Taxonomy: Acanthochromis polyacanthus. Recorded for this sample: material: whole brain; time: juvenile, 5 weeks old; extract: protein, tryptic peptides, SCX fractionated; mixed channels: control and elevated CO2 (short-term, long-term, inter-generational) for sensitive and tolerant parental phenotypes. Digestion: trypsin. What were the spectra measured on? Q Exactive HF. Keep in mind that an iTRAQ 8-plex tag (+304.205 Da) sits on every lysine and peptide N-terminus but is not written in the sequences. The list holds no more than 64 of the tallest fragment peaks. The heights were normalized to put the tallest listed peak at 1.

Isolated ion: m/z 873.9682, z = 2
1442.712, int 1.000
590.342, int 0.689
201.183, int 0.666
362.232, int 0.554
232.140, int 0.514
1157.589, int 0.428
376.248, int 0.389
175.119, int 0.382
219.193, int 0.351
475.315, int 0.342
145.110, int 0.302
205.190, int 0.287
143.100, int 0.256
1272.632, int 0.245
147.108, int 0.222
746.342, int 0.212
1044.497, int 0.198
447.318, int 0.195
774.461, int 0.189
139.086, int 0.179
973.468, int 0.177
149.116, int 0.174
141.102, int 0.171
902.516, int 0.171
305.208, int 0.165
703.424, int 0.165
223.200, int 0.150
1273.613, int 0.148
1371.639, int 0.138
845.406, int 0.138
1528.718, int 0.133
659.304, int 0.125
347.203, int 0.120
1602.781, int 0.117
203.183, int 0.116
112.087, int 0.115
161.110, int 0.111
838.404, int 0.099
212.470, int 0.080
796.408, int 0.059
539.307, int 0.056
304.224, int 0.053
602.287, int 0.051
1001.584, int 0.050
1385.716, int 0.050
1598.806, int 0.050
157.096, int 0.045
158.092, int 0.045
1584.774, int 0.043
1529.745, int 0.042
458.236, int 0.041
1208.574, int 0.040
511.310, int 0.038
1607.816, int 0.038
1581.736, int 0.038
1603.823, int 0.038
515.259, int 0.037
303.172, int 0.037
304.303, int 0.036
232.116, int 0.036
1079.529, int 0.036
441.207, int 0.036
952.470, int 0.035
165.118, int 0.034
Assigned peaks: 112.087 (imm R-NH3) | 158.092 (y(1)-NH3) | 175.119 (y(1)) | 232.140 (y(2)) | 362.232 (b(1)) | 441.207 (y(4)-NH3) | 447.318 (a(2)) | 458.236 (y(4)) | 475.315 (b(2)) | 515.259 (y(5)) | 590.342 (b(3)) | 602.287 (y(6)) | 659.304 (y(7)) | 703.424 (b(4)) | 746.342 (y(8)) | 774.461 (b(5)) | 845.406 (y(9)) | 902.516 (b(6)) | 973.468 (y(10)) | 1001.584 (b(7)) | 1044.497 (y(11)) | 1157.589 (y(12)) | 1272.632 (y(13)) | 1385.716 (y(14))
Top candidate: GIDLAQVSGSGPEGR (firm, 99%)
Formula: C66[13C]7H123N22[15N]O26 | Calculated mass: 1745.9215 Da | Precursor error: +0.2 ppm | Share of listed intensity explained: 46% | Precursor neutral mass: 1745.922 Da | Stretches of unproven order: P12-E13